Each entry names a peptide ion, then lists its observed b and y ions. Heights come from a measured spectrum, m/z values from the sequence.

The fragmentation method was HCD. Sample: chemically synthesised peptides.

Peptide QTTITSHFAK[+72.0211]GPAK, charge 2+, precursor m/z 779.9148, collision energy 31
(147.113, 51) y1
(218.150, 19) y2
(230.114, 59) b2
(315.203, 45) y3
(331.161, 20) b3
(372.224, 98) y4
(385.196, 6) b7 2+
(444.245, 7) b4
(458.730, 1) b8 2+
(464.256, 13) y8 2+
(494.248, 1) b9 2+
(507.772, 3) y9 2+
(558.296, 26) y10 2+
(572.340, 44) y5
(614.838, 11) y11 2+
(632.325, 8) b6
(643.377, 39) y6
(665.362, 9) y12 2+
(671.344, 5) b12 2+
(706.862, 2) b13 2+
(715.886, 12) y13 2+
(769.384, 6) b7
(790.446, 34) y7
(927.505, 47) y8
(987.489, 9) b9
(1014.537, 40) y9
(1115.584, 100) y10
(1187.605, 4) b10
(1228.668, 28) y11
(1244.627, 8) b11
(1329.716, 22) y12
(1412.717, 11) b13

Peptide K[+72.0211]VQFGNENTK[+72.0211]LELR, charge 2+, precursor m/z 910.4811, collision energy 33
(175.119, 43) y1
(288.203, 39) y2
(300.192, 67) b2
(417.246, 24) y3
(428.250, 46) b3
(530.330, 27) y4
(730.446, 20) y5
(831.493, 18) y6
(945.536, 31) y7
(1074.579, 24) y8
(1188.622, 24) y9
(1245.643, 100) y10
(1392.712, 95) y11
(1520.770, 57) y12
(1619.839, 10) y13

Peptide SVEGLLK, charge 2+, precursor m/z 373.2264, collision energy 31
(147.113, 65) y1
(187.108, 100) b2
(260.197, 72) y2
(316.150, 17) b3
(329.710, 1) y6 2+
(373.281, 24) y3
(430.302, 53) y4
(486.256, 6) b5
(559.345, 97) y5
(658.413, 6) y6

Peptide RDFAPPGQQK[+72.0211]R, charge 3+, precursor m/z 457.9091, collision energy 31
(175.119, 33) y1
(210.106, 1) b3 2+
(245.624, 4) b4 2+
(272.135, 1) b2
(294.150, 10) b5 2+
(316.180, 1) y4 2+
(342.677, 1) b6 2+
(375.235, 7) y2
(393.217, 10) y6 2+
(419.204, 15) b3
(441.743, 29) y7 2+
(490.241, 100) b4
(499.246, 1) b9 2+
(503.294, 15) y3
(587.294, 6) b5
(608.309, 1) y10 2+
(631.352, 11) y4
(688.374, 21) y5
(741.368, 5) b7
(785.426, 47) y6
(869.426, 1) b8
(882.479, 2) y7

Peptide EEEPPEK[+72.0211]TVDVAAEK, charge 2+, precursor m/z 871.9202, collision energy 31
(147.113, 16) y1
(259.092, 8) b2
(276.155, 15) y2
(347.193, 7) y3
(388.135, 3) b3
(418.230, 8) y4
(516.782, 4) y9 2+
(517.298, 4) y5
(556.261, 2) b9 2+
(582.241, 1) b5
(629.830, 15) y11 2+
(632.325, 7) y6
(678.356, 100) y12 2+
(731.393, 5) y7
(832.441, 7) y8
(911.399, 1) b7
(1032.557, 3) y9
(1161.600, 3) y10
(1258.652, 5) y11
(1325.611, 1) b11
(1355.705, 12) y12
(1484.748, 1) y13
(1596.728, 1) b14

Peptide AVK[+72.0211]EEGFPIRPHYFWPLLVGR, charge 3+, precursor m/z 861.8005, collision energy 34
(171.113, 11) b2
(175.119, 26) y1
(232.140, 5) y2
(331.209, 5) y3
(371.229, 41) b3
(500.271, 7) b4
(557.377, 5) y5
(654.430, 43) y6
(770.930, 8) y12 2+
(840.509, 19) y7
(872.446, 4) b14 2+
(875.999, 95) y14 2+
(949.533, 25) y15 2+
(978.044, 95) y16 2+
(987.577, 15) y8
(1042.565, 90) y17 2+
(1107.086, 100) y18 2+
(1150.641, 9) y9
(1199.642, 10) b10
(1207.144, 52) y19 2+
(1384.752, 22) y11

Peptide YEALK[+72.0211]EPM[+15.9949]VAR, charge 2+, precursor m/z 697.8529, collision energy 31
(175.119, 26) y1
(246.156, 12) y2
(293.113, 100) b2
(295.160, 4) y5 2+
(339.179, 2) b5 2+
(345.224, 7) y3
(364.150, 80) b3
(452.227, 1) b7 2+
(459.739, 6) y7 2+
(477.234, 8) b4
(516.281, 8) y8 2+
(551.800, 2) y9 2+
(575.278, 1) b9 2+
(589.313, 73) y5
(610.797, 1) b10 2+
(677.350, 4) b5
(718.355, 60) y6
(806.393, 3) b6
(918.471, 50) y7
(1031.555, 23) y8
(1050.481, 1) b8
(1102.593, 25) y9
(1149.550, 1) b9
(1231.635, 2) y10

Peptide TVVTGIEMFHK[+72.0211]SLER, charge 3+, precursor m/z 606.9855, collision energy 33
(175.119, 19) y1
(201.123, 100) b2
(300.192, 9) b3
(304.162, 6) y2
(401.239, 3) b4
(417.246, 6) y3
(421.230, 14) y6 2+
(458.261, 2) b5
(494.764, 10) y7 2+
(504.278, 31) y4
(560.284, 16) y8 2+
(571.345, 1) b6
(624.806, 28) y9 2+
(681.348, 13) y10 2+
(704.394, 40) y5
(709.858, 56) y11 2+
(760.382, 88) y12 2+
(809.917, 61) y13 2+
(831.428, 3) b8
(841.453, 65) y6
(859.451, 1) y14 2+
(988.521, 62) y7
(1115.555, 5) b10
(1119.562, 49) y8
(1248.604, 59) y9
(1361.688, 3) y10
(1418.710, 17) y11
(1519.757, 3) y12

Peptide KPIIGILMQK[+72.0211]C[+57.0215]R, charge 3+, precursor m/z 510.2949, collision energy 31
(175.119, 30) y1
(226.155, 8) b2
(335.150, 3) y2
(339.239, 9) b3
(452.323, 5) b4
(454.228, 4) y6 2+
(509.345, 36) b5
(535.266, 2) y3
(539.281, 26) y8 2+
(622.429, 100) b6
(663.324, 2) y4
(677.883, 3) b11 2+
(700.891, 6) y11 2+
(735.513, 70) b7
(866.553, 9) b8
(994.612, 3) b9
(1077.554, 2) y8